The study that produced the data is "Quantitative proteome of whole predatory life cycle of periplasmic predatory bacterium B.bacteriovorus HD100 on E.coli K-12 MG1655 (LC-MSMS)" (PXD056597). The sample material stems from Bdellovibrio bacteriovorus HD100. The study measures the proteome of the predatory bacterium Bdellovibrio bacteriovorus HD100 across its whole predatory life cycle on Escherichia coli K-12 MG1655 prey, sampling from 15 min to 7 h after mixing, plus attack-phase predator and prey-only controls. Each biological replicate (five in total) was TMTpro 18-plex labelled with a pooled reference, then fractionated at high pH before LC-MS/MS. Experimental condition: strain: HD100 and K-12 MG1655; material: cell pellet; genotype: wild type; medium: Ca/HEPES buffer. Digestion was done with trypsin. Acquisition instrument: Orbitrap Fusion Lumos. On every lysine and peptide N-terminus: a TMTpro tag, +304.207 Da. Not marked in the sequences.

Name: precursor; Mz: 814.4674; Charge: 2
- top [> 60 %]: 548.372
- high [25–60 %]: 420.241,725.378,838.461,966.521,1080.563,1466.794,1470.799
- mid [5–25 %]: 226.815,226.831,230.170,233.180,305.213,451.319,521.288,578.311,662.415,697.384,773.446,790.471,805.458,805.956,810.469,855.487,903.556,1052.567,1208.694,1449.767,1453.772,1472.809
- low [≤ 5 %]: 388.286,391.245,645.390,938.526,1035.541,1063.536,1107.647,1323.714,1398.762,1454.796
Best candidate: DTGFLQNPK
Assignment confidence: 99%
Modifications: only the fixed ones; Elemental formula: C61[13C]14H120N14[15N]4O21; Calculated monoisotopic mass: 1626.9227 Da; Error: -1.5 ppm; Explained intensity: 74%; Bond coverage: 8 of 8; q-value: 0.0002
Fragment annotation:
m/z 305.213: whole tag
m/z 420.241: b1
m/z 451.319: y1
m/z 521.288: b2
m/z 548.372: y2
m/z 578.311: b3
m/z 645.390: y3-NH3
m/z 662.415: y3
m/z 697.384: a4
m/z 725.378: b4
m/z 773.446: y4-NH3
m/z 790.471: y4
m/z 805.458: p-H2O++
m/z 805.956: p-NH3++
m/z 810.469: a5
m/z 838.461: b5
m/z 903.556: y5
m/z 938.526: a6
m/z 966.521: b6
m/z 1052.567: a7
m/z 1063.536: b7-NH3
m/z 1080.563: b7
m/z 1107.647: y7
m/z 1208.694: y8